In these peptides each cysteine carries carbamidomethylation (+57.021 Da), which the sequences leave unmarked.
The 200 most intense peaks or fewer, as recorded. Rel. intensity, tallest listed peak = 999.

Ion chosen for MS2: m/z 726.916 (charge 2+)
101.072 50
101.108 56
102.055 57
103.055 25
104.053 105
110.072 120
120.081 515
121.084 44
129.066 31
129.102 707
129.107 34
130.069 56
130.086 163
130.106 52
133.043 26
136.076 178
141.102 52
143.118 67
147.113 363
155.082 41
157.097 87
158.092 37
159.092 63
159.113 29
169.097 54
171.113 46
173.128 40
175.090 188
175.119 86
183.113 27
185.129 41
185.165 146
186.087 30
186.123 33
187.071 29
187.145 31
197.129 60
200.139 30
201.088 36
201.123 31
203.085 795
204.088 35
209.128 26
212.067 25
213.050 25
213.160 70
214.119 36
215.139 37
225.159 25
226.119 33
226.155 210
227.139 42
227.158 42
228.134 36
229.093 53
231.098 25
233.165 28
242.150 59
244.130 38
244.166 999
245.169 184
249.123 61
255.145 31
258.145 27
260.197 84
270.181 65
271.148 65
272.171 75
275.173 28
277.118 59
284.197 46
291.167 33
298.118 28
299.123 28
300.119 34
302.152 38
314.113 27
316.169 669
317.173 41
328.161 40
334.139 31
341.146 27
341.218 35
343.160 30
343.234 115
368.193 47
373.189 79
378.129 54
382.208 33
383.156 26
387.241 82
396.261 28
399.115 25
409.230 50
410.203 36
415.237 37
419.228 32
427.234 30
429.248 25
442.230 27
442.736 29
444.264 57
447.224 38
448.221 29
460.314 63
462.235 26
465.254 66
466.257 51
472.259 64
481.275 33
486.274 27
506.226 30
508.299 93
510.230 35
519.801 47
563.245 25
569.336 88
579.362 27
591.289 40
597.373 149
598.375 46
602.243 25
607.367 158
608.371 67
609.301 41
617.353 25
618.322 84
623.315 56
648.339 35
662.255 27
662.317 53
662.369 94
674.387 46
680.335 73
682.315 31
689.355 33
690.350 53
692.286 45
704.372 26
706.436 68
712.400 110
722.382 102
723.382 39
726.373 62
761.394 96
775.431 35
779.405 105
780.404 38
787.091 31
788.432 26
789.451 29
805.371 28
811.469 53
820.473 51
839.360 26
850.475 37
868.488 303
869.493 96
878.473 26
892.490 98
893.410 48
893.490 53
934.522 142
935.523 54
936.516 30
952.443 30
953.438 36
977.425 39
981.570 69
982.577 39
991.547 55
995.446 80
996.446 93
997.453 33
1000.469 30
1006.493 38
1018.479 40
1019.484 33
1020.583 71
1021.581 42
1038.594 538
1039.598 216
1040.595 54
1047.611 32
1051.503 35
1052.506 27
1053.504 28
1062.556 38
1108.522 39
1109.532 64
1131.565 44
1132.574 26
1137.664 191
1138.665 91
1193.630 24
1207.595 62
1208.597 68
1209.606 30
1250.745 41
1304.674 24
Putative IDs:
- MALVGLGVDHTVLK - confident
Modified residues: none
Theoretical neutral mass: 1451.8170 Da
Share of listed intensity explained: 40%
Backbone bonds with an ion: 11 of 13
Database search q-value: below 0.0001
Precursor neutral mass: 1451.817 Da
Order not shown by the fragments: M1-A2, T11-V12
Peak assignments: 147.113 -> y1, 260.197 -> y2, 460.314 -> y4, 597.373 -> y5, 712.400 -> y6, 811.469 -> y7, 868.488 -> y8, 981.570 -> y9, 1038.594 -> y10, 519.801 -> y10^2, 1137.664 -> y11, 569.336 -> y11^2, 1250.745 -> y12, 203.085 -> b2, 316.169 -> b3, 415.237 -> b4, 472.259 -> b5, 1193.630 -> b12, 129.102 -> y1-18, 130.086 -> y1-17, 579.362 -> y5-18, 850.475 -> y8-18, 1020.583 -> y10-18, 175.090 -> a2, 387.241 -> a4, 444.264 -> a5, 228.134 -> GLG internal, 270.181 -> LVG internal, 284.197 -> ALV internal, 341.218 -> ALVG internal, 101.108 -> K immonium, 104.053 -> M immonium, 110.072 -> H immonium, 204.088 -> b2 M+1, 317.173 -> b3 M+1, 598.375 -> y5 M+1, 869.493 -> y8 M+1, 982.577 -> y9 M+1, 1021.581 -> y10-18 M+1, 1039.598 -> y10 M+1, 1040.595 -> y10 M+2, 1138.665 -> y11 M+1

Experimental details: Sample organism: Dicentrarchus labrax. Recorded for this sample: material: liver; time: 85 days of feeding. Cleaved with trypsin. For these measurements the instrument was Q Exactive.